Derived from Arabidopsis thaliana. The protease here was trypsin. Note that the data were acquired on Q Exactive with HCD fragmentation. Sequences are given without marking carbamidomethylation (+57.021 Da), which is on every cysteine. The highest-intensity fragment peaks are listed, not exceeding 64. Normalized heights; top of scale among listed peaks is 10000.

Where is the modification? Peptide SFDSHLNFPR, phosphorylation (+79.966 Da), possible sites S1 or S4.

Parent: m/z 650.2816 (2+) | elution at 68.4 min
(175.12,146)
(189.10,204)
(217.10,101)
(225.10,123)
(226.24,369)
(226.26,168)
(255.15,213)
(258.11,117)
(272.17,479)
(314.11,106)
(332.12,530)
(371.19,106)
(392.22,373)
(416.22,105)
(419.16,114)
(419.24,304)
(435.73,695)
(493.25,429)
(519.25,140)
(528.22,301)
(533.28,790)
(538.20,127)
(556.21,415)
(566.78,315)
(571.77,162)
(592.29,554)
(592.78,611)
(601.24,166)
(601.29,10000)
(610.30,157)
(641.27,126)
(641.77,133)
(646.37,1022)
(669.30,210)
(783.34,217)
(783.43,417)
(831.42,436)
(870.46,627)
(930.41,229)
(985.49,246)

Looking at y7++ at 435.73, y8++ at 493.25 and y7 at 870.46, the match is with S1, not with S4. The site is S1, and the peptide is written S(ph)FDSHLNFPR.

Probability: 0.99
Explained peaks: [(175.12, "y1"), (217.10, "b2-H3PO4"), (225.10, "SH internal"), (255.15, "y2-NH3"), (272.17, "y2"), (332.12, "b3-H3PO4"), (392.22, "y6++"), (419.16, "b4-H3PO4"), (419.24, "y3"), (435.73, "y7++"), (493.25, "y8++"), (533.28, "y4"), (556.21, "b5-H3PO4"), (566.78, "y9++"), (601.29, "precursor-H3PO4++"), (641.77, "precursor-NH3++"), (646.37, "y5"), (669.30, "b6-H3PO4"), (783.34, "b7-H3PO4"), (783.43, "y6"), (870.46, "y7"), (930.41, "b8-H3PO4"), (985.49, "y8")]